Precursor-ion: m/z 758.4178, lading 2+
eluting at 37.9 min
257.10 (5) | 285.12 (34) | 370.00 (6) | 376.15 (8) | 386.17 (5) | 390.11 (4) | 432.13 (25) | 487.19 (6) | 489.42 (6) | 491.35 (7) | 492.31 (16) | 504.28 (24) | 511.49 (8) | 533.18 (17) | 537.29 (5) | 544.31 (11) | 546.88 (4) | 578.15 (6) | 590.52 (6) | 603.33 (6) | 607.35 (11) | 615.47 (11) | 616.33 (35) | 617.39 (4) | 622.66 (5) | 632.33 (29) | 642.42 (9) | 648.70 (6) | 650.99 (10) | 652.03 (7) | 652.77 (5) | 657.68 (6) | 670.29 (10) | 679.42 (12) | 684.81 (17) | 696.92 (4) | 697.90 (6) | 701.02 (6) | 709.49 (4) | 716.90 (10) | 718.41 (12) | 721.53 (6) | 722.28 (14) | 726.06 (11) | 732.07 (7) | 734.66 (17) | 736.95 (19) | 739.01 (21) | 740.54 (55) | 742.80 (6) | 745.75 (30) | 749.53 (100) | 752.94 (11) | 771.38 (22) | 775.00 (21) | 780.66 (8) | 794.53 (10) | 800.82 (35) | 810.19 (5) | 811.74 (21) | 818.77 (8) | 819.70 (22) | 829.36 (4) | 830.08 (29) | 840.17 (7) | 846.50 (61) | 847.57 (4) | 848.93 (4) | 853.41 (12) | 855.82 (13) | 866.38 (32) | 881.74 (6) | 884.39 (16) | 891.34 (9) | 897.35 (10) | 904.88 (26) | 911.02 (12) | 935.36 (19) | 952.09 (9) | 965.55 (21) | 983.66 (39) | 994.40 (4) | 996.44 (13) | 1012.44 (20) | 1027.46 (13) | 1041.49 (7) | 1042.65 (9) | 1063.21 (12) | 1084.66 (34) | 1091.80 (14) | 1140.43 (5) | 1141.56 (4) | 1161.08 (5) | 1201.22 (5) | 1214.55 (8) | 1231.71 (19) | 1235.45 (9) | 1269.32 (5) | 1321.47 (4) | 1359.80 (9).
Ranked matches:
  FHFTHTIQQK[TMT6plex] - 0.99
PTMs: a TMT 6/10/11-plex tag on K10
Molecular formula: C68[13C]4H107N18[15N]O17
Explained intensity: 43%
Backbone bonds with an ion: 9 of 9
Protein: Neurofascin (NFASC, O94856)
Protein positions: 217-226
Organism: Homo sapiens
Neutral mass: 1514.821 Da
Order not shown by the fragments: none
Matched peaks:
257.10,a(2)
285.12,b(2)
376.15,y(1)
432.13,b(3)
487.19,y(2)-NH3
492.31,y(6)++
504.28,y(2)
533.18,b(4)
616.33,y(8)++
632.33,y(3)
670.29,b(5)
684.81,y(9)++
749.53,prec-H2O++
771.38,b(6)
846.50,y(5)
847.57,y(5) isotope
866.38,b(7)-H2O
884.39,b(7)
965.55,y(6)-H2O
983.66,y(6)
994.40,b(8)-H2O
1012.44,b(8)
1084.66,y(7)
1140.43,b(9)
1141.56,b(9) isotope
1231.71,y(8)

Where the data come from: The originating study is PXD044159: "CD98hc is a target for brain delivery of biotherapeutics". Biological source: Homo sapiens. Proteolysis: trypsin. Precursors were fragmented using CID; instrument: Orbitrap Fusion. Low-resolution MS/MS; allow 0.5 m/z on fragment masses.